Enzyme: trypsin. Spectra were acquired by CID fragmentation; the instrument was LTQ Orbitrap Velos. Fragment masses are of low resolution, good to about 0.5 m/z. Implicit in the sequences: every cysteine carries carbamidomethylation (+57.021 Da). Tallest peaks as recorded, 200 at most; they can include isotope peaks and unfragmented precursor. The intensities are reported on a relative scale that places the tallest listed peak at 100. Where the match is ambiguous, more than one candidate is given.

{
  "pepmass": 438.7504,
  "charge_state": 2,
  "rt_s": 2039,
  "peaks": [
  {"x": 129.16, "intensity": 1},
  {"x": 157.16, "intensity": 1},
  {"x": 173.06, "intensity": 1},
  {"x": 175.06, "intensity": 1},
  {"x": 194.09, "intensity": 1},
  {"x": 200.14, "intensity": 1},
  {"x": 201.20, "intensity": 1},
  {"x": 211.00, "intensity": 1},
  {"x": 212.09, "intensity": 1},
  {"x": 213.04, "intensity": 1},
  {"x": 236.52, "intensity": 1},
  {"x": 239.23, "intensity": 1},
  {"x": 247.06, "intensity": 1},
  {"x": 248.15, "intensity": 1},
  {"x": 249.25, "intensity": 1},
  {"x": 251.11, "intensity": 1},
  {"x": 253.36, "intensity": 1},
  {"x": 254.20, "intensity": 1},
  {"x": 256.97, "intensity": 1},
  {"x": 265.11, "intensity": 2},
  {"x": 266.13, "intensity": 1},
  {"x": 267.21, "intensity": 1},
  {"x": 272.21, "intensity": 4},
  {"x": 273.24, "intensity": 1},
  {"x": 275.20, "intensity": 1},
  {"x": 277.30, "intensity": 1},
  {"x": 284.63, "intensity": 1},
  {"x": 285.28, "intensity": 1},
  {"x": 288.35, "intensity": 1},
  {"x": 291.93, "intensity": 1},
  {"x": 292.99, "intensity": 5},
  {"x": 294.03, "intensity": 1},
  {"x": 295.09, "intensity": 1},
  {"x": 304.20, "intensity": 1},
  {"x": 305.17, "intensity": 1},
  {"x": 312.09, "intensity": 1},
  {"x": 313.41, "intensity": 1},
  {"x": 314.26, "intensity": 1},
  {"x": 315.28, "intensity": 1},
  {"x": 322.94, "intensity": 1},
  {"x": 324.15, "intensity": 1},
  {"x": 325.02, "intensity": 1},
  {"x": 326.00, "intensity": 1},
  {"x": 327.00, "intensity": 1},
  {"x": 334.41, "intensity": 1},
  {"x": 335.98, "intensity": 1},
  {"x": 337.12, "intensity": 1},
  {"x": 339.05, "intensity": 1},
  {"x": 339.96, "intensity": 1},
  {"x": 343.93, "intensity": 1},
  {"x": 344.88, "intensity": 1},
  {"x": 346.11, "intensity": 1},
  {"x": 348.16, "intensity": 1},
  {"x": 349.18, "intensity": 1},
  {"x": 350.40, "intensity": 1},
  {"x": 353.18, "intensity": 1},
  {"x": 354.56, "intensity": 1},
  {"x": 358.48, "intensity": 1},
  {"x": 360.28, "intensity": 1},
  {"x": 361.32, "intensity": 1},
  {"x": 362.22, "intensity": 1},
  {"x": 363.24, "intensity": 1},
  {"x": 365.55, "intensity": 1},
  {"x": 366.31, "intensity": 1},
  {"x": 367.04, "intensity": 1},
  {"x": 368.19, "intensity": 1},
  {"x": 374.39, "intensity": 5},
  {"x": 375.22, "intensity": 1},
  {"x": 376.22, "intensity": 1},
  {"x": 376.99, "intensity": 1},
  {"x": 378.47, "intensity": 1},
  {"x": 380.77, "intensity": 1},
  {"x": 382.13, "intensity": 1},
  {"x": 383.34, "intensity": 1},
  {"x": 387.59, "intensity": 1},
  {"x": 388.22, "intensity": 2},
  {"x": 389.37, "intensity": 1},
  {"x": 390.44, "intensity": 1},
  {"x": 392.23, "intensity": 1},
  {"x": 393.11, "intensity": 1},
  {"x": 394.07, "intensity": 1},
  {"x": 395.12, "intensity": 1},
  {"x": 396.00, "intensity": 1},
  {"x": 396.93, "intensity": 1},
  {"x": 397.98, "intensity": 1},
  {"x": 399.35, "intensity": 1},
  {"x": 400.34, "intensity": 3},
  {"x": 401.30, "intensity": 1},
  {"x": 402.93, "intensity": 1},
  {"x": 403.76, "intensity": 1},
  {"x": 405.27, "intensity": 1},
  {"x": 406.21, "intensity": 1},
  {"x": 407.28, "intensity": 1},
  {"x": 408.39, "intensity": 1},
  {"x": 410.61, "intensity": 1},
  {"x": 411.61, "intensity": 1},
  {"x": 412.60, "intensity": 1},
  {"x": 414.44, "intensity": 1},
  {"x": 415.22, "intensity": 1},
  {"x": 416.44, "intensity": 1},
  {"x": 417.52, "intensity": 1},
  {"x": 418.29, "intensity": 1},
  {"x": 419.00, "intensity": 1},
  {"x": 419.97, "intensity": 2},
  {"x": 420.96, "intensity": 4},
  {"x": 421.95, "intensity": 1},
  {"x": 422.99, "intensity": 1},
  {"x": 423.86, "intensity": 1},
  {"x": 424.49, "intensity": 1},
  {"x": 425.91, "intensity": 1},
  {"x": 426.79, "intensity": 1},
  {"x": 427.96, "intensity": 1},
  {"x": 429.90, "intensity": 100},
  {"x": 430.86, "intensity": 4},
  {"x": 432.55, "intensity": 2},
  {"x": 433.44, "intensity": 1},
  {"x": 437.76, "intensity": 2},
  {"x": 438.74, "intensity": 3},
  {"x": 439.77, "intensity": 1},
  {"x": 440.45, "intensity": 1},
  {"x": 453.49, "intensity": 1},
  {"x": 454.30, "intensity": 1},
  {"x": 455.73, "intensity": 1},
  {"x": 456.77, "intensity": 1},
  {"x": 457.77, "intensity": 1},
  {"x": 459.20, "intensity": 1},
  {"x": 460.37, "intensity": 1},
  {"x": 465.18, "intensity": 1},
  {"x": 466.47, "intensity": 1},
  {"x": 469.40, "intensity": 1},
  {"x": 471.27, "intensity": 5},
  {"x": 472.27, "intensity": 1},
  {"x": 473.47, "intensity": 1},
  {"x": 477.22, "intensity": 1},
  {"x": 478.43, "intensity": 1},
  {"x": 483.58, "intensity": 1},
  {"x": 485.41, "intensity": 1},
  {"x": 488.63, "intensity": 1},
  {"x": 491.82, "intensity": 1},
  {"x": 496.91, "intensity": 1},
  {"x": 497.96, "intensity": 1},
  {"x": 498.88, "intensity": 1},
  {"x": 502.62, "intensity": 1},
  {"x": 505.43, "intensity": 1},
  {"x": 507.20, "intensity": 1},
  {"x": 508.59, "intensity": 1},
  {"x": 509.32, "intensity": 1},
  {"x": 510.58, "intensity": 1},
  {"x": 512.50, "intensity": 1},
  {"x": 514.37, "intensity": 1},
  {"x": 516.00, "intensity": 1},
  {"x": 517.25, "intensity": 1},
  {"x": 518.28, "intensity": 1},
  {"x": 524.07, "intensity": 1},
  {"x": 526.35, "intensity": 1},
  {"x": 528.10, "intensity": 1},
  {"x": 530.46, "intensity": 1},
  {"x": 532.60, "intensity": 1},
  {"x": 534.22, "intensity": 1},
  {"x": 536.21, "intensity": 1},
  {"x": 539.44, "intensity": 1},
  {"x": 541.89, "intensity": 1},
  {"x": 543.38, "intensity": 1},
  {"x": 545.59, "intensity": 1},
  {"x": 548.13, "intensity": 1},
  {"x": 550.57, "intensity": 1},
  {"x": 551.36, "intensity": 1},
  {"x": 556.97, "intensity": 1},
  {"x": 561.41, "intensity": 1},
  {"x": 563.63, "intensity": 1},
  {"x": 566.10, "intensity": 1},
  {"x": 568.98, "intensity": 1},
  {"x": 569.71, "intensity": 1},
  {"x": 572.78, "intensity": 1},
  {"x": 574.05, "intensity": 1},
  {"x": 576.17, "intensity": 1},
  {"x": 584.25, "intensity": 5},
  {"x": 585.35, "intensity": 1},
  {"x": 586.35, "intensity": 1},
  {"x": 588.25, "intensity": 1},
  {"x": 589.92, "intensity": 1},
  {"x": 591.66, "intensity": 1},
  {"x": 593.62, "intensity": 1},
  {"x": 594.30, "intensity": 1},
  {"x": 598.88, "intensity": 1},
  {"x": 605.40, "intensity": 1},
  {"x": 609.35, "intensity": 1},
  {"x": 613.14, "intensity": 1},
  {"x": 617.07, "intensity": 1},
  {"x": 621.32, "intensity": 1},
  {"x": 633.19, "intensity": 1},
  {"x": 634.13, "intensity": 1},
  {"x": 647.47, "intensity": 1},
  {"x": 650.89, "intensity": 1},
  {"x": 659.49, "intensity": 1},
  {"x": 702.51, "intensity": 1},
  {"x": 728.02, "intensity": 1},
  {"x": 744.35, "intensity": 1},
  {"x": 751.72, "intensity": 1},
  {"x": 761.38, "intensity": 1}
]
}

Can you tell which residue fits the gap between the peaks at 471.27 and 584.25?
Gap of 112.98 observed, consistent with residue mass 113.08 for leucine or isoleucine (L/I).

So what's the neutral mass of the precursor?
That works out to 875.486 Da: (m/z − 1.00728) × 2.

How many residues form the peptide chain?
Number of residues: 7.

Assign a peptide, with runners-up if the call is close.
{"EYLAKPR": 0.99}

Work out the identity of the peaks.
265.11 a2, 272.21 y2, 374.39 y6++, 400.34 y3, 401.30 y3 iso1, 429.90 p-H2O++, 471.27 y4, 472.27 y4 iso1, 584.25 y5, 585.35 y5 iso1

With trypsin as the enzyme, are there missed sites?
There are none.

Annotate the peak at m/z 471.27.
The ion observed at m/z 471.27 is y4. It represents the last 4 residues (AKPR), charge 1+.